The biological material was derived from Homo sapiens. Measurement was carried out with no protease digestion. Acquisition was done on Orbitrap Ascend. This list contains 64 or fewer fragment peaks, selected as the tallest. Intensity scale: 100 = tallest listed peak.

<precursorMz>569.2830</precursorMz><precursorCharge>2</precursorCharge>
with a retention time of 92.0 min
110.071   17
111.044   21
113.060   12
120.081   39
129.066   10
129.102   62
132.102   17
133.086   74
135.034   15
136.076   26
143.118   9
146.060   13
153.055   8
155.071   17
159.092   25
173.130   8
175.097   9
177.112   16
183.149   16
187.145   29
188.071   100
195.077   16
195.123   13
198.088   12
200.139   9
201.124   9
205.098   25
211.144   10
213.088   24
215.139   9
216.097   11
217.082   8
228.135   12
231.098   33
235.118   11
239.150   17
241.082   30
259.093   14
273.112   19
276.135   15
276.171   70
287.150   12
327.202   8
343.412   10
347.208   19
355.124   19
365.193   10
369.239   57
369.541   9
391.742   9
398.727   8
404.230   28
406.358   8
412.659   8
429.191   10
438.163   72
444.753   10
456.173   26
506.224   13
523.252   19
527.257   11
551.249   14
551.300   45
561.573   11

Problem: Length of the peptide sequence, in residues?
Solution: 9 residues.

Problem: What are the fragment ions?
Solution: 120.081 is imm(F), 159.092 is imm(W), 205.098 is y1+, 231.098 is a2+, 241.082 is b2-H2O+, 259.093 is b2+, 276.135 is y2+, 347.208 is FKA internal, 355.124 is b3-H2O+, 404.230 is y3+, 456.173 is b4-H2O+, 551.300 is y4+

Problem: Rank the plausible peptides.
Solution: EENTIFKAW [near certain, 99%]

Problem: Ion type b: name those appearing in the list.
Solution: b2.

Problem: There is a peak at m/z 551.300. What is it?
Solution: At m/z 551.300 the ion is y4+, which denotes the last 4 residues (FKAW), charge 1+.

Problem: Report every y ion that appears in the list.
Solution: y1, y2, y3 and y4.

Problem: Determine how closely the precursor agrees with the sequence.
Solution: Expected m/z 569.2824; deviation +1.1 ppm.